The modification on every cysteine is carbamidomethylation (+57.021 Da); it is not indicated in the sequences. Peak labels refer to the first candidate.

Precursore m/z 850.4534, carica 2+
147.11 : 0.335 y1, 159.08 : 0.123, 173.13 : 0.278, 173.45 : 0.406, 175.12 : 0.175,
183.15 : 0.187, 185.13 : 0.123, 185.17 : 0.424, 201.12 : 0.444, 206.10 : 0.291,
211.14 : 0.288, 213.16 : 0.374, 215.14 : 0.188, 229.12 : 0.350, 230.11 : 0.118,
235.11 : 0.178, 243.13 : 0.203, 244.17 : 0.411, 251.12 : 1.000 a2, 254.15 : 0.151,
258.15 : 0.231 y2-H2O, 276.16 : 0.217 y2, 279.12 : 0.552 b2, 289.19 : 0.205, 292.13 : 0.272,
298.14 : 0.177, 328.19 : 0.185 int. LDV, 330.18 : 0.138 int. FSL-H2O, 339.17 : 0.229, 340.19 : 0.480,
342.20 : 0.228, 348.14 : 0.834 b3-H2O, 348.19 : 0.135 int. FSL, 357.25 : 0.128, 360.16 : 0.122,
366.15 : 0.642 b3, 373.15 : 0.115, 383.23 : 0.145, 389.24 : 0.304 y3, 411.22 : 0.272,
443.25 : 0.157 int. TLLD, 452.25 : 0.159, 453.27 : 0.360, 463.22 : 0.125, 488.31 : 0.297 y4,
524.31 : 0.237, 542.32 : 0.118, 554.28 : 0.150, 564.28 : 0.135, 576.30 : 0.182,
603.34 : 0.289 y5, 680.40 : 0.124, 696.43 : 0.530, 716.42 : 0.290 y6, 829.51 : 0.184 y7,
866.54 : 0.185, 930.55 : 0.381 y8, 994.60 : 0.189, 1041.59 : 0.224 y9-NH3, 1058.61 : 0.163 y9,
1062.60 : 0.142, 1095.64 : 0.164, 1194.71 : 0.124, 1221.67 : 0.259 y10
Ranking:
1) MFSLYQTLLDVLEK	almost certain, 99%
Chemical formula: C79H126N16O23S; Calculated mass: 1698.8902 Da; Mass error: +1.2 ppm; Explained intensity: 41%; Bond coverage: 12 of 13; From protein: ATPase AAA-type core domain-containing protein (HMPREF0397_1131, D5RD46); Position in protein: 296-309; Observed mass: 1698.892 Da; Residues whose order the peaks leave open: M1-F2
Probably co-isolated: IVEYALEAGANIIVTGAGLPLELPK (3+, m/z 851.15): b2 213.16, y2 244.17, b3 342.20, y3 357.25, b5 576.30, y6 696.43, y8 866.54, y10 994.60, y11 1095.64, y12 1194.71

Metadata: The sample was taken from Fusobacterium nucleatum subsp. nucleatum ATCC 23726. Experimental condition: strain: ATCC 23726; material: cells; genome: NZ_CP028109.1. Digested with trypsin. Setup: Orbitrap Fusion, HCD.